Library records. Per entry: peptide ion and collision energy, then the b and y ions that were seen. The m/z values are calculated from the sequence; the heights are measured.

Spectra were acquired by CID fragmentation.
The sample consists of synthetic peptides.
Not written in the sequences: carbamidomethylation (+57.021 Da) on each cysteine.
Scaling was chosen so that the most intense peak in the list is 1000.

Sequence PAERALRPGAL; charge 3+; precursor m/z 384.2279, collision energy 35
132.102 [40] "y1"
169.097 [46] "b2"
203.139 [12] "y2"
227.624 [34] "b4^2"
257.161 [1] "y5^2"
260.160 [2] "y3"
263.143 [10] "b5^2"
298.140 [10] "b3"
313.703 [3] "y6^2"
319.685 [9] "b6^2"
349.221 [11] "y7^2"
357.213 [75] "y4"
397.735 [134] "b7^2"
427.272 [140] "y8^2"
446.262 [3] "b8^2"
454.241 [5] "b4"
474.772 [108] "b9^2"
491.793 [952] "y9^2"
510.291 [802] "b10^2"
513.314 [24] "y5"
525.278 [4] "b5"
527.312 [1000] "y10^2"
626.398 [17] "y6"
638.362 [5] "b6"
697.436 [32] "y7"
794.463 [1] "b7"
853.537 [1] "y8"
891.516 [1] "b8"
948.537 [1] "b9"

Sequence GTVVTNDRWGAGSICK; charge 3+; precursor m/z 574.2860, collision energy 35
258.145 [47] "b3"
282.644 [2] "y5^2"
307.143 [4] "y2"
346.673 [10] "y7^2"
357.213 [85] "b4"
420.228 [10] "y3"
422.220 [19] "b8^2"
439.713 [44] "y8^2"
458.261 [43] "b5"
507.260 [28] "y4"
515.259 [94] "b9^2"
517.764 [34] "y9^2"
543.770 [43] "b10^2"
564.281 [106] "y5"
575.277 [2] "y10^2"
579.289 [1] "b11^2"
607.799 [7] "b12^2"
632.299 [252] "y11^2"
635.318 [37] "y6"
651.315 [7] "b13^2"
682.822 [929] "y12^2"
687.331 [7] "b7"
692.340 [62] "y7"
732.357 [1000] "y13^2"
781.891 [365] "y14^2"
787.873 [17] "b15^2"
832.415 [1] "y15^2"
843.432 [18] "b8"
878.419 [20] "y8"
1029.511 [3] "b9"
1034.520 [3] "y9"
1086.533 [1] "b10"
1149.547 [1] "y10"
1157.570 [1] "b11"

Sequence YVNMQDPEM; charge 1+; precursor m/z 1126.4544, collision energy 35
376.154 [88] "y3"
377.182 [117] "b3"
491.181 [83] "y4"
508.222 [95] "b4"
619.239 [168] "y5"
636.281 [179] "b5"
750.280 [65] "y6"
751.308 [1000] "b6"
848.361 [19] "b7"
864.323 [167] "y7"
963.391 [7] "y8"
977.403 [261] "b8"

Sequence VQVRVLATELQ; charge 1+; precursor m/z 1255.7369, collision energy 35
389.203 [1] "y3"
483.304 [71] "b4"
490.251 [3] "y4"
561.288 [5] "y5"
582.372 [30] "b5"
674.372 [8] "y6"
695.456 [36] "b6"
766.493 [52] "b7"
773.440 [4] "y7"
867.541 [61] "b8"
929.541 [33] "y8"
996.584 [1000] "b9"
1028.610 [70] "y9"
1109.668 [410] "b10"
1156.668 [10] "y10"

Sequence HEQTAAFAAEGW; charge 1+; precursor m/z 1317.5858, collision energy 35
391.161 [2] "y3"
395.167 [11] "b3"
462.198 [8] "y4"
496.215 [14] "b4"
533.235 [14] "y5"
567.252 [69] "b5"
638.289 [182] "b6"
680.304 [13] "y6"
751.341 [8] "y7"
785.358 [293] "b7"
822.378 [9] "y8"
856.395 [446] "b8"
923.426 [20] "y9"
927.432 [477] "b9"
1051.484 [47] "y10"
1056.474 [1000] "b10"
1113.496 [456] "b11"
1180.527 [17] "y11"

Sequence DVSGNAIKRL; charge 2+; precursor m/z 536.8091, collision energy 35
215.103 [75] "b2"
288.203 [102] "y2"
300.713 [8] "y5^2"
302.135 [29] "b3"
357.735 [41] "y6^2"
359.156 [7] "b4"
386.245 [120] "y7^2"
393.211 [2] "b8^2"
416.298 [152] "y3"
429.761 [1000] "y8^2"
471.262 [188] "b9^2"
473.199 [14] "b5"
479.296 [562] "y9^2"
529.382 [137] "y4"
544.236 [30] "b6"
600.419 [129] "y5"
657.320 [28] "b7"
714.462 [73] "y6"
771.484 [131] "y7"
785.415 [2] "b8"
858.516 [345] "y8"
941.516 [1] "b9"
957.584 [1] "y9"

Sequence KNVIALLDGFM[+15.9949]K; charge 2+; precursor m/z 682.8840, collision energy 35
243.145 [81] "b2"
294.148 [73] "y2"
320.213 [6] "b6^2"
342.214 [120] "b3"
363.678 [2] "y6^2"
420.220 [17] "y7^2"
434.269 [267] "b8^2"
441.217 [34] "y3"
455.298 [252] "b4"
455.739 [252] "y8^2"
462.779 [3] "b9^2"
498.238 [799] "y4"
512.281 [13] "y9^2"
526.335 [228] "b5"
536.313 [6] "b10^2"
561.815 [7] "y10^2"
609.831 [32] "b11^2"
613.265 [421] "y5"
639.419 [357] "b6"
726.349 [486] "y6"
752.503 [282] "b7"
839.433 [516] "y7"
867.530 [673] "b8"
910.470 [1000] "y8"
924.551 [48] "b9"
1023.554 [622] "y9"
1071.620 [113] "b10"
1122.623 [300] "y10"
1218.655 [117] "b11"
1236.666 [693] "y11"